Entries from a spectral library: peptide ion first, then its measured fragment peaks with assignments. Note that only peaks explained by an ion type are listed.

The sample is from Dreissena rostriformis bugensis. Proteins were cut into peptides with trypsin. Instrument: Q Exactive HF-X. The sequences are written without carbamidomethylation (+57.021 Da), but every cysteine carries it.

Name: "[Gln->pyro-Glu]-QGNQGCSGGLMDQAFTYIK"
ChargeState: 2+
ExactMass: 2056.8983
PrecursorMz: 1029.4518
peaks:
- {mz: 468.18, int: 999, assignment: "b5"}
- {mz: 411.16, int: 550, assignment: "b4"}
- {mz: 524.31, int: 537, assignment: "y4"}
- {mz: 147.11, int: 412, assignment: "y1"}
- {mz: 1116.54, int: 391, assignment: "y9"}
- {mz: 283.10, int: 371, assignment: "b3"}
- {mz: 136.08, int: 354, assignment: "Y immonium"}
- {mz: 451.16, int: 346, assignment: "b5-NH3"}
- {mz: 129.10, int: 339, assignment: "y1-H2O"}
- {mz: 120.08, int: 321, assignment: "F immonium"}
- {mz: 1343.67, int: 290, assignment: "y12"}
- {mz: 423.26, int: 258, assignment: "y3"}
- {mz: 1430.70, int: 249, assignment: "y13"}
- {mz: 671.37, int: 247, assignment: "y5"}
- {mz: 300.13, int: 242, assignment: "int(GNQ)"}
- {mz: 985.50, int: 238, assignment: "y8"}
- {mz: 260.20, int: 232, assignment: "y2"}
- {mz: 130.09, int: 193, assignment: "y1-NH3"}
- {mz: 742.42, int: 182, assignment: "y6"}
- {mz: 247.07, int: 163, assignment: "int(MD)"}
- {mz: 829.29, int: 163, assignment: "b9"}
- {mz: 394.13, int: 162, assignment: "b4-NH3"}
- {mz: 101.07, int: 156, assignment: "Q immonium"}
- {mz: 870.47, int: 155, assignment: "y7"}
- {mz: 628.22, int: 150, assignment: "b6"}
- {mz: 1229.62, int: 126, assignment: "y10"}
- {mz: 1286.64, int: 121, assignment: "y11"}
- {mz: 216.10, int: 112, assignment: "int(DQ-CO)"}
- {mz: 171.11, int: 111, assignment: "int(GL)"}
- {mz: 265.12, int: 100, assignment: "int(TY)"}
- {mz: 133.04, int: 93, assignment: "C(cam) immonium"}
- {mz: 244.09, int: 90, assignment: "int(DQ)"}
- {mz: 219.08, int: 81, assignment: "int(MD-CO)"}
- {mz: 315.13, int: 73, assignment: "int(DQA)"}
- {mz: 141.07, int: 71, assignment: "a2"}
Confidence in the match: confident, 99%

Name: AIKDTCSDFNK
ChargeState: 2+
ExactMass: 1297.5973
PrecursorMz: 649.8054
peaks:
- {mz: 129.10, int: 999, assignment: "y1-H2O"}
- {mz: 157.13, int: 321, assignment: "a2"}
- {mz: 986.39, int: 297, assignment: "y8"}
- {mz: 147.11, int: 255, assignment: "y1"}
- {mz: 557.74, int: 236, assignment: "y9++"}
- {mz: 1114.49, int: 188, assignment: "y9"}
- {mz: 871.37, int: 174, assignment: "y7"}
- {mz: 244.13, int: 106, assignment: "y2-NH3"}
- {mz: 969.38, int: 104, assignment: "y8-NH3"}
- {mz: 408.23, int: 101, assignment: "y3"}
- {mz: 130.09, int: 99, assignment: "y1-NH3"}
- {mz: 120.08, int: 76, assignment: "F immonium"}
- {mz: 891.39, int: 68, assignment: "b8"}
- {mz: 133.04, int: 67, assignment: "C(cam) immonium"}
- {mz: 261.16, int: 66, assignment: "y2"}
- {mz: 428.25, int: 64, assignment: "b4"}
- {mz: 549.24, int: 54, assignment: "y9-NH3++"}
- {mz: 185.13, int: 49, assignment: "b2"}
- {mz: 523.26, int: 39, assignment: "y4"}
Confidence in the match: confident, 99%